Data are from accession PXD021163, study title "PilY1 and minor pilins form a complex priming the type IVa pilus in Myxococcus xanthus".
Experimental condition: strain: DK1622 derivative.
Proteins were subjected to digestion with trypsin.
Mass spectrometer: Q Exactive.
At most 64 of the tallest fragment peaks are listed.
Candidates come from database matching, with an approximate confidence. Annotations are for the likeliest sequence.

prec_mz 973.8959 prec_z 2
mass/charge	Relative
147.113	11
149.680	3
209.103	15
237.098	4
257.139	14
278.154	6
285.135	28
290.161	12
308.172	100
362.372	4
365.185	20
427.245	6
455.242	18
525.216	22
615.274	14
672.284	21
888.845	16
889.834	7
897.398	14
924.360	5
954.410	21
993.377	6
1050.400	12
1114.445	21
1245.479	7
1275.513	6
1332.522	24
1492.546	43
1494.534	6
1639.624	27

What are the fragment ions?
147.113 (y1) | 209.103 (internal AH) | 257.139 (internal HF-CO) | 278.154 (y2) | 285.135 (internal HF) | 290.161 (b3-H2O) | 308.172 (b3) | 365.185 (y3) | 427.245 (a4) | 455.242 (b4) | 525.216 (y4) | 615.274 (b5) | 672.284 (y5) | 888.845 (y14²⁺) | 897.398 (y7) | 924.360 (y15²⁺) | 954.410 (y8) | 993.377 (b8) | 1050.400 (b9) | 1114.445 (y9) | 1245.479 (y10) | 1275.513 (b11) | 1332.522 (y11) | 1492.546 (y12) | 1639.624 (y13)

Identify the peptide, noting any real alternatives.
1. VAHFC[+57.0215]SMC[+57.0215]GPQFC[+57.0215]SMK - 99%

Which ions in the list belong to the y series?
y1, y2, y3, y4, y5, y7, y8, y9, y10, y11, y12, y13, y14 and y15.

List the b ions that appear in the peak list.
b3, b4, b5, b8, b9 and b11.